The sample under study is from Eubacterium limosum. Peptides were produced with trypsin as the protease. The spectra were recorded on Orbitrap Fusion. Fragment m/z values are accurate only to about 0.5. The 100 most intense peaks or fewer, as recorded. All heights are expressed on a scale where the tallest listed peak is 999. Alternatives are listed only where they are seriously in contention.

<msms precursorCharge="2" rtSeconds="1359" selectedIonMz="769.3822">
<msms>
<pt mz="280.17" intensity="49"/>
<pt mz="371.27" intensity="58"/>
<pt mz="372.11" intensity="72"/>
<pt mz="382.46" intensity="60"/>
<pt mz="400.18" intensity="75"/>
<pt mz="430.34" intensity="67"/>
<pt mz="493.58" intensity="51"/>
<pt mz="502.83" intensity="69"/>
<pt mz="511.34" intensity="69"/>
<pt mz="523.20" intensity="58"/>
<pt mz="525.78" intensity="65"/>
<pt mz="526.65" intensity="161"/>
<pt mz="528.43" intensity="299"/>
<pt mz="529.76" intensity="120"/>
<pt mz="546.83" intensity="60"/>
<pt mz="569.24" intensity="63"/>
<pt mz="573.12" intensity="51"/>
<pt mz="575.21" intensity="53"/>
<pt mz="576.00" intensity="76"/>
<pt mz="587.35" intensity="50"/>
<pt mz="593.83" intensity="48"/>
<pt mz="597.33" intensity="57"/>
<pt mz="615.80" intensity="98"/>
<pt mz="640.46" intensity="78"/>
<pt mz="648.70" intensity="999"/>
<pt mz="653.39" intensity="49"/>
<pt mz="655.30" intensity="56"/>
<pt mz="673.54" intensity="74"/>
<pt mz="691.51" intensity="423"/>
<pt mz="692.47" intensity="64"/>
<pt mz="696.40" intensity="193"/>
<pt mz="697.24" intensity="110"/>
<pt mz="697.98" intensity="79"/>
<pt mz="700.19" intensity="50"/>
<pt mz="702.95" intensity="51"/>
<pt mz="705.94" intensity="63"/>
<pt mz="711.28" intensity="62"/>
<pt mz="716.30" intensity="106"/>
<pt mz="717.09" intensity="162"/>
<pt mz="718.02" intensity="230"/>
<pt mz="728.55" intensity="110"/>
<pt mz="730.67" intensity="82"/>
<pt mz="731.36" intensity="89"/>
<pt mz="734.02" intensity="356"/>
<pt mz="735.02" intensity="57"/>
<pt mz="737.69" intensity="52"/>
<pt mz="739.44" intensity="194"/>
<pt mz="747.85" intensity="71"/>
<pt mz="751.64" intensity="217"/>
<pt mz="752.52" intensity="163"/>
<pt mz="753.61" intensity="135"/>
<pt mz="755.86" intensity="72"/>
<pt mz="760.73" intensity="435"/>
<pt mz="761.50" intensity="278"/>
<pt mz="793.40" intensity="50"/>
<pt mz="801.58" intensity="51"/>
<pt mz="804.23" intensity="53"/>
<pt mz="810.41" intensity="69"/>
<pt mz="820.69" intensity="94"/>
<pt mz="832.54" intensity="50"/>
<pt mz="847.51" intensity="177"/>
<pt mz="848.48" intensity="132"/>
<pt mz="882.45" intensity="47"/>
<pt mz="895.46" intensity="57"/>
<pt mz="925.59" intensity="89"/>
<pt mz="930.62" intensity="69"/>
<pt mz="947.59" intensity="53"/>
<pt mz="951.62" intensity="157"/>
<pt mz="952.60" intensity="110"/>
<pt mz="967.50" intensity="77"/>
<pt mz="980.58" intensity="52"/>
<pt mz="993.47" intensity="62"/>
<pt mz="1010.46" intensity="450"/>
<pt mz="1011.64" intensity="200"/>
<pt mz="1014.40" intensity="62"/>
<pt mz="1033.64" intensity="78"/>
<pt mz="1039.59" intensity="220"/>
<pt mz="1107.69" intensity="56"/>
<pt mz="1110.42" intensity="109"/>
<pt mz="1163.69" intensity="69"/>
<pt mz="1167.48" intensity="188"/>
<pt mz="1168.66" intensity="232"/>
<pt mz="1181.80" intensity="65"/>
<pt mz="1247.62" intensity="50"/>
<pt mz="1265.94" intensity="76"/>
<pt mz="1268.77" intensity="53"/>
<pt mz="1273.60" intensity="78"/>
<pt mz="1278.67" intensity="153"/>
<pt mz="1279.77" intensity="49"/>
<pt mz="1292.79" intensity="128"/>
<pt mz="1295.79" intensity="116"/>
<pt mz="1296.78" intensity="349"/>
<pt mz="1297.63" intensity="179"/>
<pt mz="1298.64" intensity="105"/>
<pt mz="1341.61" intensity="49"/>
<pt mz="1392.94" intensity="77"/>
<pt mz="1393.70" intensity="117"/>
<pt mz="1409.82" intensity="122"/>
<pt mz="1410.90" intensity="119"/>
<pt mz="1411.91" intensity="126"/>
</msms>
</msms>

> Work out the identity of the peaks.
y5 = 528.43 | y6 +Y = 691.51 | y7 +E = 820.69 | y8 +M = 951.62 | y10 +SE = 1167.48 | y11 +E = 1296.78 | y11²⁺ = 648.70 | y12 +I = 1409.82 | b3 +KIE = 371.27 | b5 +SE = 587.35 | b7 +ME = 847.51 | b8 +Y = 1010.46 | b9 +P = 1107.69 | b11 +GN = 1278.67 | y5-NH3 = 511.34 | b8-NH3 = 993.47 | a4 = 430.34 | b12²⁺ or y12-H2O²⁺ = 696.40 | precursor-H2O²⁺ = 760.73 | y6+i = 692.47 | y8+i = 952.60 | b8+i = 1011.64 | y11+i = 1297.63 | y12+i = 1410.90

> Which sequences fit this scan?
KIESEMEYPGNIK [0.99]

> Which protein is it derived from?
Ribonuclease Y (rny, A0ABT5UV70), residues 488 to 500.

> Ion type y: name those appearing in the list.
y5, y6, y7, y8, y10, y11 and y12.

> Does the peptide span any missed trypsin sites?
missed=1; after K1.

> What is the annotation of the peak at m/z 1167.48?
The ion y10 gives the peak at m/z 1167.48; it corresponds to the last 10 residues (SEMEYPGNIK), charge 1+.